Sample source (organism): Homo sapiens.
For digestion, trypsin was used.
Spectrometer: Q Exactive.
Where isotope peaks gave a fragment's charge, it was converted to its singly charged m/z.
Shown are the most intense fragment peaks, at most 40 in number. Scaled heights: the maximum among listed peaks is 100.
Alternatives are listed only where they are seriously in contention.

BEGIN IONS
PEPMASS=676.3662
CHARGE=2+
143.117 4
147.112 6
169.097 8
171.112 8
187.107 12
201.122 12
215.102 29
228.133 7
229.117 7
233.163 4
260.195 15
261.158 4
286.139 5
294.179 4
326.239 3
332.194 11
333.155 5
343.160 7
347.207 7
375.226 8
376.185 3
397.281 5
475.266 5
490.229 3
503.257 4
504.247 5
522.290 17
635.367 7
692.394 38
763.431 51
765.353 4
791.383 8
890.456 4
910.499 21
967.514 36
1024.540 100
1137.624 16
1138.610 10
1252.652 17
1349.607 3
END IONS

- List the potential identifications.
  VDLGGFAGLFDLK
Match probability: 0.99
Other candidates: nothing close

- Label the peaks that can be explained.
  internal LG-28	143.117
y1	147.112
internal LG	171.112
a2	187.107
internal DL-28	201.122
b2	215.102
internal LGG	228.133
internal DL	229.117
internal LF-28	233.163
y2	260.195
internal LF	261.158
internal DLG	286.139
internal GGFA	333.155
internal DLGG	343.160
y3	375.226
internal LFD	376.185
y4	522.290
y5	635.367
y6	692.394
y7	763.431
y8	910.499
y9	967.514
y10	1024.540
y11	1137.624
y12	1252.652

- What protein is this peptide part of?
  Trifunctional purine biosynthetic protein adenosine-3 (GART, P22102), residues 468 to 480.

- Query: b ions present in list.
  b2.